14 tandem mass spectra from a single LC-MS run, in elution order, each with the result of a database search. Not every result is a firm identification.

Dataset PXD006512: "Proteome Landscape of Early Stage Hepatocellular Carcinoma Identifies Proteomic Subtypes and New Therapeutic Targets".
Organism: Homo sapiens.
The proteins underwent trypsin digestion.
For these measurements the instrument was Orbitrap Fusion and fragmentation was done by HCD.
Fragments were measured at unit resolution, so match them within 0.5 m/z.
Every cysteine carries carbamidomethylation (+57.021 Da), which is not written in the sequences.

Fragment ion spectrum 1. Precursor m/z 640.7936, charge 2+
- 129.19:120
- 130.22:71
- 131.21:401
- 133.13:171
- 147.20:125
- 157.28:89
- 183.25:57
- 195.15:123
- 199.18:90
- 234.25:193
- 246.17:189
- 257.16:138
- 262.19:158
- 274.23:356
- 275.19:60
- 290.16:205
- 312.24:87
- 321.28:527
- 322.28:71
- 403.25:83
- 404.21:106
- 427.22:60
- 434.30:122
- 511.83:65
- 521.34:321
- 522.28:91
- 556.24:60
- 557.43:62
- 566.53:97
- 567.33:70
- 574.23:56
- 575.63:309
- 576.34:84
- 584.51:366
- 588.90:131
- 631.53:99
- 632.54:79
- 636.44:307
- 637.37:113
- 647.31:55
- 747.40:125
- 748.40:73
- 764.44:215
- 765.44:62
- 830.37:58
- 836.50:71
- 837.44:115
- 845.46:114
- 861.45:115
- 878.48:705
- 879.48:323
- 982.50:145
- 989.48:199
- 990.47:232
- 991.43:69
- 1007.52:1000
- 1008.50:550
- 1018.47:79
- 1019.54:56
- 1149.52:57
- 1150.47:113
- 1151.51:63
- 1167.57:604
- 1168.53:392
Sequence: no reliable match

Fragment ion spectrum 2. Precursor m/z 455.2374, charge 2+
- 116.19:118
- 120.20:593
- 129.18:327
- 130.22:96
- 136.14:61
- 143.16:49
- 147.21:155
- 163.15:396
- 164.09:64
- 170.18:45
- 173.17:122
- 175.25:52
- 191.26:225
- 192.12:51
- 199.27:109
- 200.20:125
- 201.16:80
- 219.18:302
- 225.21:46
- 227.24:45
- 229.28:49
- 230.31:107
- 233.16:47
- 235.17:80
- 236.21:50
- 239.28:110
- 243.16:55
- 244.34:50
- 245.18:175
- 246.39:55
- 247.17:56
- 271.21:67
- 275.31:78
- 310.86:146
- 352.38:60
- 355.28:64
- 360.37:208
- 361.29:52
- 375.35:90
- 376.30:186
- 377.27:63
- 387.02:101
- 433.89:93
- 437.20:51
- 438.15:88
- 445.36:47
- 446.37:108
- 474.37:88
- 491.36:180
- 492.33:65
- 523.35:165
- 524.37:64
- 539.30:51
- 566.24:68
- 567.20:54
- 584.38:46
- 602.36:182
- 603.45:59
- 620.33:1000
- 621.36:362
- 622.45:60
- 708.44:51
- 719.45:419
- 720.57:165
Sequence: unidentified

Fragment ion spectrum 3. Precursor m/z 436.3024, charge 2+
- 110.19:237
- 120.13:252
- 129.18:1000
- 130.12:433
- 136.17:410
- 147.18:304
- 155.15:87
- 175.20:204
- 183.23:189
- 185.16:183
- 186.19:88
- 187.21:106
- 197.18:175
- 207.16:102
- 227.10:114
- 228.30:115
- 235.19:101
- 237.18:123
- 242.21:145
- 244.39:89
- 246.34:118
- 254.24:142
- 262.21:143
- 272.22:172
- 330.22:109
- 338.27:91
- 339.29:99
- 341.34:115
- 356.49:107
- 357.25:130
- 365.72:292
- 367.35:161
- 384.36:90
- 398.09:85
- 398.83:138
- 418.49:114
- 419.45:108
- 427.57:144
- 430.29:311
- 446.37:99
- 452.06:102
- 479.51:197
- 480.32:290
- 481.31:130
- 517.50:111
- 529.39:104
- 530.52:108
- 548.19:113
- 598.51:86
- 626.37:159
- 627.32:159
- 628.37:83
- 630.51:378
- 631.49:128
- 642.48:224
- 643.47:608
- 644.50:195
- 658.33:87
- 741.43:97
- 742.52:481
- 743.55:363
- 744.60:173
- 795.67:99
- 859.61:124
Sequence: KLLASLVK 90%
Fragment matches:
147.18 → y1
246.34 → y2
446.37 → y4
517.50 → y5
630.51 → y6
743.55 → y7
242.21 → b2
626.37 → b6
129.18 → y1-H2O
228.30 → y2-H2O
341.34 → y3-H2O
338.27 → b3-NH3
427.57 → prec-H2O^2+
631.49 → y6 isotope
744.60 → y7 isotope

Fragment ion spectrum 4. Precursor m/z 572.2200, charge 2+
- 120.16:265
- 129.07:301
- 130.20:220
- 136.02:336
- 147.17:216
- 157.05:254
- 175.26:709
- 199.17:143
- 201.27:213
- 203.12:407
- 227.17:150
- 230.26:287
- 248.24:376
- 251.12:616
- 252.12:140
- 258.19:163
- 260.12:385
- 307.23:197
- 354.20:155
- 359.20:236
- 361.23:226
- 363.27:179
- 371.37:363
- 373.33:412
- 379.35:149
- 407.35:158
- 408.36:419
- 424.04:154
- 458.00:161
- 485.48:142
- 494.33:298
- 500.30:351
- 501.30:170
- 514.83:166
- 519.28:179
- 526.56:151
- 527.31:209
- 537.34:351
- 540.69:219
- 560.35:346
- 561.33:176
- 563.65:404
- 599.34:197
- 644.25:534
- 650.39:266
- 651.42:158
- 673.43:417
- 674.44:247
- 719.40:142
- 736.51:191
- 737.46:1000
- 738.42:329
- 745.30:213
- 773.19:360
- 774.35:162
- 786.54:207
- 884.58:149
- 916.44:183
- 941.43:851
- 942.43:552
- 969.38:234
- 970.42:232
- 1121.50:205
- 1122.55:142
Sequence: not identified

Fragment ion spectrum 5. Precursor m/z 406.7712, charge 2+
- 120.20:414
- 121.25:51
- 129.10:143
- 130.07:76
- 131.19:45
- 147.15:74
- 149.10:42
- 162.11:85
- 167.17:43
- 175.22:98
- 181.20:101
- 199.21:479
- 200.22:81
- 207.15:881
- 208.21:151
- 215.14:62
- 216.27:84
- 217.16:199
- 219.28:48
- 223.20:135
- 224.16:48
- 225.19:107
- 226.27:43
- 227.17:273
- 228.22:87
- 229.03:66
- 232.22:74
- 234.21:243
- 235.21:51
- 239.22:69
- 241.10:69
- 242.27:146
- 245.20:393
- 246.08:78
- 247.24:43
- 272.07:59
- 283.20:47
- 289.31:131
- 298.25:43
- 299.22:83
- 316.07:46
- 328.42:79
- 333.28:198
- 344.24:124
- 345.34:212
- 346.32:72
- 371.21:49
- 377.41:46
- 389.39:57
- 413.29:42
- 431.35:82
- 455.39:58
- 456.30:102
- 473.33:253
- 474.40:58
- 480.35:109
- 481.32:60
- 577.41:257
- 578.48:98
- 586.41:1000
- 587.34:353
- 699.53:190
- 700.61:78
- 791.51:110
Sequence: not identified

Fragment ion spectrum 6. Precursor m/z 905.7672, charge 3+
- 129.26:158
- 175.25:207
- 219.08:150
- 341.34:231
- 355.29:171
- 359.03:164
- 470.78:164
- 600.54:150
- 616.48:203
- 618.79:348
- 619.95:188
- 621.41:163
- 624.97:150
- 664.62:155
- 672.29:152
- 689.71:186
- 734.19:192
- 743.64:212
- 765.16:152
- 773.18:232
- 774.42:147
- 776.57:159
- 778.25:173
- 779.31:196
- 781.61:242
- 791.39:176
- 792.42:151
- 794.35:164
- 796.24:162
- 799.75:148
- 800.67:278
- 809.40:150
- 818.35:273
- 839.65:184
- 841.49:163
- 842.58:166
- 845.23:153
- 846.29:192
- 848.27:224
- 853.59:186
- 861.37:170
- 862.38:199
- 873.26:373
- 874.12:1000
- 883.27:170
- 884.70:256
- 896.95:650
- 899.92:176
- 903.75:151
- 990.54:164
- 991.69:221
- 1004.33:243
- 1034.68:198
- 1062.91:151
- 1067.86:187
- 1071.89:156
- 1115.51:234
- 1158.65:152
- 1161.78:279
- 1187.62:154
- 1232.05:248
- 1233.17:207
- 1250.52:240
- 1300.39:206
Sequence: none found

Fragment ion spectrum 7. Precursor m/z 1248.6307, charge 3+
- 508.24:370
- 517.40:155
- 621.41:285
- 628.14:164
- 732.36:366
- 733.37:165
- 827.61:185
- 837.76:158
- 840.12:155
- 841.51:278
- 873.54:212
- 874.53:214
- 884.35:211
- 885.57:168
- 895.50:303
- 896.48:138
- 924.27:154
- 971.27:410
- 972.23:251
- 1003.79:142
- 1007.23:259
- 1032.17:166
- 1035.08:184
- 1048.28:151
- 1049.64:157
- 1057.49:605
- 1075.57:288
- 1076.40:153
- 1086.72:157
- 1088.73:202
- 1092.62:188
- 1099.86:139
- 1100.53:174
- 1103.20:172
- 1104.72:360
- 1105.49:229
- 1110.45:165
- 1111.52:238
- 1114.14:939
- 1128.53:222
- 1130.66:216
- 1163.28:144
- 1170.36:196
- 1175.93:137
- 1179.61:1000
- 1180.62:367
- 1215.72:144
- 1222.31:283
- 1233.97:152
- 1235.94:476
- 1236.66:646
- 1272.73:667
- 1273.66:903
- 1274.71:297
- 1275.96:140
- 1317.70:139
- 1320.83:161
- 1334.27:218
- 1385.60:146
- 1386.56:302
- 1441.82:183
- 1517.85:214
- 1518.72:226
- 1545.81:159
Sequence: none found

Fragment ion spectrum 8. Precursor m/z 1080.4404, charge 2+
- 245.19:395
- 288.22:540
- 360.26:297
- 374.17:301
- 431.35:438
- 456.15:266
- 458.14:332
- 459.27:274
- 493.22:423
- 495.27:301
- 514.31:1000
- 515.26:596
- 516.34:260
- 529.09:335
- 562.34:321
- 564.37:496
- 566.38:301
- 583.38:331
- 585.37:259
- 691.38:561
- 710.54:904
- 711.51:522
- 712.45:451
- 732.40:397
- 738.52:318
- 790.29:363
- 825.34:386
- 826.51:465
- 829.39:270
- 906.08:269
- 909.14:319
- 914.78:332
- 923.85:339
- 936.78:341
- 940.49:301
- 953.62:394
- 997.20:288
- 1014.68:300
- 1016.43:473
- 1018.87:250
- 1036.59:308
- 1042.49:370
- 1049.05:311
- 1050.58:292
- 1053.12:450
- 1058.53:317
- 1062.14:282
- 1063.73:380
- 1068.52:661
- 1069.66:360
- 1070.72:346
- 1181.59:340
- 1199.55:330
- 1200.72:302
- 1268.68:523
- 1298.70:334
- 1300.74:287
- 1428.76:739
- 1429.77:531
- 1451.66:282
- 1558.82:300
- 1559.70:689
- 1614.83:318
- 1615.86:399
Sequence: GDDEEGECSIDYVEMAVNK 99%
Fragment matches:
360.26 → y3
431.35 → y4
562.34 → y5
691.38 → y6
790.29 → y7
953.62 → y8
1068.52 → y9
1181.59 → y10
1268.68 → y11
1428.76 → y12
1614.83 → y14
288.22 → b3
732.40 → b7
1050.58 → y9-H2O
585.37 → b6-H2O
1451.66 → b13-H2O
1069.66 → y9 isotope
1429.77 → y12 isotope

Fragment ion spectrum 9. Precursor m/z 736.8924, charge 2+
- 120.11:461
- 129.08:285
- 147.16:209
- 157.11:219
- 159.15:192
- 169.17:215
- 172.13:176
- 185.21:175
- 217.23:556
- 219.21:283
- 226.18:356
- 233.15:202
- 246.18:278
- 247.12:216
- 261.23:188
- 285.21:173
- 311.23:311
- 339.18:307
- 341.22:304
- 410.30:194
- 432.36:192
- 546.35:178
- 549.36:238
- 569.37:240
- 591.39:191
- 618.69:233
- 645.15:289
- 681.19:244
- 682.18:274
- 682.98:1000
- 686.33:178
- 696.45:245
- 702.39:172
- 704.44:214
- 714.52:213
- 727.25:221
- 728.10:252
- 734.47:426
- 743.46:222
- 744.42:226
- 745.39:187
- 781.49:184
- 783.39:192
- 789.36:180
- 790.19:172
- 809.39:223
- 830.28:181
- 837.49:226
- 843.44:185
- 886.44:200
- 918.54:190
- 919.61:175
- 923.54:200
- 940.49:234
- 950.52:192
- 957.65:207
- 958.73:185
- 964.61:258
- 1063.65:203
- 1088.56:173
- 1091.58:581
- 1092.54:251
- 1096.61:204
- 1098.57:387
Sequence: [Acetyl]-AAPGALLVM[Oxidation]GVSGSGK 90%
Fragment matches:
147.16 → y1
591.39 → y7
837.49 → y9
950.52 → y10
1063.65 → y11
185.21 → b2
339.18 → b4
410.30 → b5
129.08 → y1-H2O
157.11 → a2
311.23 → a4
728.10 → prec-H2O^2+

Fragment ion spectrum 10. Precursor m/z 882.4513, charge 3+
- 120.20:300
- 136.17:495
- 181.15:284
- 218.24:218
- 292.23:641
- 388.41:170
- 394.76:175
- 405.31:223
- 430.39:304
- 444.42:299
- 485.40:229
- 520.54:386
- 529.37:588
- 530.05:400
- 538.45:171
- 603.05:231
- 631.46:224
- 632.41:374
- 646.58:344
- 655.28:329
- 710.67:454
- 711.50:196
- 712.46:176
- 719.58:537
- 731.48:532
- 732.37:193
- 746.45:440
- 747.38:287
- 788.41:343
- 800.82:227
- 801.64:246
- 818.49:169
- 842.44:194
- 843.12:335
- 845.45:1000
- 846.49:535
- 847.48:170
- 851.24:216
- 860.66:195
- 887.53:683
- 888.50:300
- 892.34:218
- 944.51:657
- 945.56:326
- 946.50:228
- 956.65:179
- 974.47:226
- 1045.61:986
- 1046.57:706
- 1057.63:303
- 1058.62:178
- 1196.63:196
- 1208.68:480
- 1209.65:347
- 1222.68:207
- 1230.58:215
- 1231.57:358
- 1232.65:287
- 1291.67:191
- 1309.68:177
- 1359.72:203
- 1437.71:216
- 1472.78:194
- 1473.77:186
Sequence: PIHHFVGVSTFSQYTVVDENAVAK 90%
Fragment matches:
218.24 → y2
388.41 → y4
631.46 → y6
746.45 → y7
845.45 → y8
944.51 → y9
1045.61 → y10
1208.68 → y11
485.40 → b4
632.41 → b5
731.48 → b6
788.41 → b7
394.76 → b7^2+
887.53 → b8
444.42 → b8^2+
974.47 → b9
538.45 → b10^2+
1222.68 → b11
1309.68 → b12
655.28 → b12^2+
1437.71 → b13
719.58 → b13^2+
800.82 → b14^2+
956.65 → b9-H2O
1057.63 → b10-H2O
1291.67 → b12-H2O
646.58 → b12-H2O^2+
842.44 → b15-H2O^2+
120.20 → imm. F
136.17 → imm. Y
732.37 → b6 isotope
846.49 → y8 isotope
888.50 → b8 isotope
945.56 → y9 isotope
1046.57 → y10 isotope
1058.62 → b10-H2O isotope
1209.65 → y11 isotope

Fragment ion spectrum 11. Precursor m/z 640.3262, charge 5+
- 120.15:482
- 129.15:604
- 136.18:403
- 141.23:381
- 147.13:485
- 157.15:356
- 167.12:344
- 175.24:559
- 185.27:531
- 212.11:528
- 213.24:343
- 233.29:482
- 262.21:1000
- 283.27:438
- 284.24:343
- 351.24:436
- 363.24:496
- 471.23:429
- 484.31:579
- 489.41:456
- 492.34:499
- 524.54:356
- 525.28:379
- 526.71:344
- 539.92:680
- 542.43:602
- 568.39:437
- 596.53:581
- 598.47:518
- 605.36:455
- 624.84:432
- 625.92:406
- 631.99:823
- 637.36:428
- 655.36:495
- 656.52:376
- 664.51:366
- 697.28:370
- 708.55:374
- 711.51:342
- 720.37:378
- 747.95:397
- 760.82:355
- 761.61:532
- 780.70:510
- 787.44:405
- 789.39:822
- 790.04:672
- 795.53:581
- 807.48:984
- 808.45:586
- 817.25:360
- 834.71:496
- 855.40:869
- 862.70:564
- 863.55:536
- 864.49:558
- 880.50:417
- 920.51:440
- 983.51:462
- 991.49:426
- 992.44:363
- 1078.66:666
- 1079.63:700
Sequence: no reliable match

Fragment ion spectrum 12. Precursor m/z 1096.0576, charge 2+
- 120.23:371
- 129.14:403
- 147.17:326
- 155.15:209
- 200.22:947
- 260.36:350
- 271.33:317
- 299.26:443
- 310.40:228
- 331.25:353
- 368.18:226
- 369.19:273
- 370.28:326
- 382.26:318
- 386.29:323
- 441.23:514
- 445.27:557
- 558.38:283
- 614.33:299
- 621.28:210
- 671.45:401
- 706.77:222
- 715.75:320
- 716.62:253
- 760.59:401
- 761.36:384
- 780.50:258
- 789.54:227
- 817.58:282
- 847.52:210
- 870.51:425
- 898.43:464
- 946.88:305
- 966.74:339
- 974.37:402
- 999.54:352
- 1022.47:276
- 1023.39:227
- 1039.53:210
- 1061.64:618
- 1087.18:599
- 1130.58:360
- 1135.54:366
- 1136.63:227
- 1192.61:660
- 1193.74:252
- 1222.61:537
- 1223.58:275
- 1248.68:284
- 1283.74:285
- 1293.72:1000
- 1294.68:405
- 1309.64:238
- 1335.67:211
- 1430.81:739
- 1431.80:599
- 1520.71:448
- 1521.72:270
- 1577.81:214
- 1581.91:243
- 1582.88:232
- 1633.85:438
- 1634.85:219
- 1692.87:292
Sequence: GAAVSLDFHTMSSTDLLNALK 99%
Fragment matches:
147.17 → y1
260.36 → y2
331.25 → y3
445.27 → y4
558.38 → y5
671.45 → y6
1061.64 → y10
1192.61 → y11
1293.72 → y12
1430.81 → y13
1577.81 → y14
789.54 → y14^2+
1692.87 → y15
946.88 → y17^2+
129.14 → b2
200.22 → b3
299.26 → b4
386.29 → b5
614.33 → b7
898.43 → b9
999.54 → b10
1130.58 → b11
1520.71 → b15
1633.85 → b16
817.58 → b16^2+
966.74 → b19^2+
780.50 → y14-H2O^2+
368.18 → b5-H2O
369.19 → b5-NH3
870.51 → a9 or y8-NH3
1087.18 → prec-H2O^2+
120.23 → imm. F
1193.74 → y11 isotope
1294.68 → y12 isotope
1431.80 → y13 isotope
1521.72 → b15 isotope
1634.85 → b16 isotope

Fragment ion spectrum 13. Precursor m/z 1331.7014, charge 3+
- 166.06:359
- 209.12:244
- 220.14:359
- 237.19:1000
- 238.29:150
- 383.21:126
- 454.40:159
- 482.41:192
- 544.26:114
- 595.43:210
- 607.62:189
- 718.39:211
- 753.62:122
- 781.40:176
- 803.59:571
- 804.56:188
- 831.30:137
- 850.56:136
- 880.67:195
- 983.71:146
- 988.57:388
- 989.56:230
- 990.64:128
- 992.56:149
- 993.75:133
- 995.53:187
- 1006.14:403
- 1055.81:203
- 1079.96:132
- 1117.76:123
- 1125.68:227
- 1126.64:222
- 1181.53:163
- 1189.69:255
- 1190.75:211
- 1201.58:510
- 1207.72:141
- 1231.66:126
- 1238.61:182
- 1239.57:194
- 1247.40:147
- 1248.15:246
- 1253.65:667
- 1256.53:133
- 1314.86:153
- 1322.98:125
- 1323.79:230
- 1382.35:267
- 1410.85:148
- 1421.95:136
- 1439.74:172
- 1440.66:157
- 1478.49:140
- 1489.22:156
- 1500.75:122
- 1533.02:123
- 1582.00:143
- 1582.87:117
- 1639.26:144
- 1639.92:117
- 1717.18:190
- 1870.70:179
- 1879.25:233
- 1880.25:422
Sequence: VHPDLGVIWVDAHTDINTPLTTTSGNLHGQPVSFLLK 90%
Fragment matches:
803.59 → y7
988.57 → y9
1125.68 → y10
1238.61 → y11
1489.22 → y28^2+
1582.00 → y29^2+
1879.25 → y35^2+
237.19 → b2
718.39 → b7
1231.66 → b11
1439.74 → b13
992.56 → b18^2+
1207.72 → b34^3+
544.26 → b5-H2O
983.71 → b18-H2O^2+
1189.69 → b22-H2O^2+
209.12 → a2
804.56 → y7 isotope
989.56 → y9 isotope
1440.66 → b13 isotope

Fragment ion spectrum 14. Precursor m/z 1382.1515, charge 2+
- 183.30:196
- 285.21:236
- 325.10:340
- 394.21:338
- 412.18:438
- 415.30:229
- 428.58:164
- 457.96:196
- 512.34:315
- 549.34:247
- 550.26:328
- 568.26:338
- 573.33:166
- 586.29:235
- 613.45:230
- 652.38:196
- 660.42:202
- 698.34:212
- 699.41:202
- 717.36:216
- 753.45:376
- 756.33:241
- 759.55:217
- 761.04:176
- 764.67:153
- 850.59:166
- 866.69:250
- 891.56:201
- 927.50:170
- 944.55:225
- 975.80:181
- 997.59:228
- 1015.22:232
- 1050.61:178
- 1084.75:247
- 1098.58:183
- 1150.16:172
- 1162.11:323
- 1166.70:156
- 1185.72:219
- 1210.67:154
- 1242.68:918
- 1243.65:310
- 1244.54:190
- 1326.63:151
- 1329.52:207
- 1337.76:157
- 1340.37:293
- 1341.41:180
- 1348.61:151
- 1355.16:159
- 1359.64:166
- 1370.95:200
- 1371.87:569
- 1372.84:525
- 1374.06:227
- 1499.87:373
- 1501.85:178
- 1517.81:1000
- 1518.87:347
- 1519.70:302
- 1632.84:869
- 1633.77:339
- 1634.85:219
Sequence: no peptide assigned